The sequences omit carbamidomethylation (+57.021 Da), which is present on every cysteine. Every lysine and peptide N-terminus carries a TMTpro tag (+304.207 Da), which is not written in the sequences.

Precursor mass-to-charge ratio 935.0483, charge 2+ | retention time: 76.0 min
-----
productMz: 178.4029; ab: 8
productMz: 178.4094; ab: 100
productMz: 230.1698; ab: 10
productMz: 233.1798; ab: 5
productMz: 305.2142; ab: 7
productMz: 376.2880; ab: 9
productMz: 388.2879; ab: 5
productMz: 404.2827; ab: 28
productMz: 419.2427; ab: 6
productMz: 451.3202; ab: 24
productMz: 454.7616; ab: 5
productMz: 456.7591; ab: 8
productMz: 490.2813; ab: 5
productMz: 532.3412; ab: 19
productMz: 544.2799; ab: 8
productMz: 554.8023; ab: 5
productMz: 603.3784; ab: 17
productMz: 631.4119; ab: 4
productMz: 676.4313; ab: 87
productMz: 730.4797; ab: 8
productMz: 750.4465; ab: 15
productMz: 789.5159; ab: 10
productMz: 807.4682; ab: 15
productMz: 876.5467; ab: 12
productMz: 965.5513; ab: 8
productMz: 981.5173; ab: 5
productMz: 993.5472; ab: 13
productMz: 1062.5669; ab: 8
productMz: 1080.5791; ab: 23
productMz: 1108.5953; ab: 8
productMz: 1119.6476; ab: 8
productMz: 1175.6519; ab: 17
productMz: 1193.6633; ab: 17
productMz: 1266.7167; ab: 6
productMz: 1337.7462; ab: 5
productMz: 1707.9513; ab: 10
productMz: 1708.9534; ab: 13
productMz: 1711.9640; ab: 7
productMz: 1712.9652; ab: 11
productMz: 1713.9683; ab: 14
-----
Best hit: VQAFGWSLPQK (prob. 99%)
PTMs: only the fixed ones
Formula: C76[13C]14H139N17[15N]4O21
Monoisotopic mass: 1868.0805 Da
Error: +0.8 ppm
Share of listed intensity explained: 59%
Backbone bonds with an ion: 9 of 10
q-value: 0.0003
Source protein: C-Jun-amino-terminal kinase-interacting protein 4 (SPAG9, O60271)
Location: 643-653
Neutral mass: 1868.082 Da
Residues the ladder does not order: P9-Q10
Fragment matches: 305.2142 [cleaved tag]; 376.2880 [a1]; 404.2827 [b1]; 451.3202 [y1]; 532.3412 [b2]; 603.3784 [b3]; 676.4313 [y3]; 750.4465 [b4]; 789.5159 [y4]; 807.4682 [b5]; 876.5467 [y5]; 965.5513 [a6]; 993.5472 [b6]; 1062.5669 [b7-H2O]; 1080.5791 [b7]; 1119.6476 [y7]; 1175.6519 [b8-H2O]; 1193.6633 [b8]; 1266.7167 [y8]; 1337.7462 [y9]

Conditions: The biological source of the sample is Homo sapiens. Recorded for this sample: strain: HCT116; material: cell lysate; extract: soluble fraction after 48-58 °C heat gradient; multiplexed treatments: water control, O-acetyl-ADP-ribose, ADP-ribose, nicotinamide, NAD, AMP (1 mM each). The digestion used trypsin. Setup: Orbitrap Fusion Lumos, HCD.